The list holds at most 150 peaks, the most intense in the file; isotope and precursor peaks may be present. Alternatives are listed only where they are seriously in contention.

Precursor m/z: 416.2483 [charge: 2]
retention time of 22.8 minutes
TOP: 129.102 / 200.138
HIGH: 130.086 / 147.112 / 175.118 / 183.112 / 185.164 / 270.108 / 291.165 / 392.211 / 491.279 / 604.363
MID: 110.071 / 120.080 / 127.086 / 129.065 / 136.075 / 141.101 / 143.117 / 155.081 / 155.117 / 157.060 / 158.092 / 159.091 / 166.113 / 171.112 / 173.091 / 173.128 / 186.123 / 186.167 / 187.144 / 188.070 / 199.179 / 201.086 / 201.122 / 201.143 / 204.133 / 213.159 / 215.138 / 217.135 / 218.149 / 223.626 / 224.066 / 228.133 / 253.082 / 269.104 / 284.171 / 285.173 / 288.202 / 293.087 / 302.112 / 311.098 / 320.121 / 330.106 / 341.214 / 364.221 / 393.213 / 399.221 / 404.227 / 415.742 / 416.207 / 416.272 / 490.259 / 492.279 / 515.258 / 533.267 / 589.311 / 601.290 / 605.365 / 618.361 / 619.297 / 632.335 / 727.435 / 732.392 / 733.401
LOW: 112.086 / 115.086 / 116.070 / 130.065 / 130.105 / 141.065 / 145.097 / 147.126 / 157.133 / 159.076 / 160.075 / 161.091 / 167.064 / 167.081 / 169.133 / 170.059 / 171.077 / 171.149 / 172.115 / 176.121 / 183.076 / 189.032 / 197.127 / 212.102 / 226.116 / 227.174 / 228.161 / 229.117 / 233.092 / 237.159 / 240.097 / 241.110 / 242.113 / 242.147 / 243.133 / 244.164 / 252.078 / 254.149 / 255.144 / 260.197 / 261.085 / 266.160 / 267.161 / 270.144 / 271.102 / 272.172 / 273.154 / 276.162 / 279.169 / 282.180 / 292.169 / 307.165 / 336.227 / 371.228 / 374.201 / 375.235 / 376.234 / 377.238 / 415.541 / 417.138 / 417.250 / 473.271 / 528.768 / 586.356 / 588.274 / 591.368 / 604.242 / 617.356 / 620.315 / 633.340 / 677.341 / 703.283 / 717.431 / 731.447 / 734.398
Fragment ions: y1 = 147.112, y2 = 204.133, y3 = 291.165, y4 = 392.211, y5 = 491.279, y6 = 604.363, b2 = 228.133, b3 = 341.214, y1-H2O = 129.102, y1-NH3 = 130.086, y2-H2O = 186.123, y3-H2O = 273.154, y4-H2O = 374.201, y5-H2O = 473.271, y6-H2O = 586.356, a2 = 200.138, y1-H2O M+1 = 130.105, a2 M+1 = 201.143, y3 M+1 = 292.169, y4 M+1 = 393.213, y5 M+1 = 492.279, y6 M+1 = 605.365
Match: NLLVTSGK
Assignment confidence: very high
Competing matches: -
Modifications: none
Error: -4.9 ppm
Explained intensity: 36%
Backbone bonds with an ion: 6 of 7
Protein: WD repeat-containing protein 3 (WDR3, Q9UNX4)
Protein's organism: Homo sapiens
Neutral mass: 830.482 Da
Residues whose order the peaks leave open: N1-L2

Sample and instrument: Source organism: Homo sapiens. Conditions of this sample: strain: A549; material: cell lysate immunoprecipitate; extract: anti-FLAG immunoprecipitation. The proteins had been digested by trypsin. Recorded with HCD fragmentation (instrument: Orbitrap Exploris 480).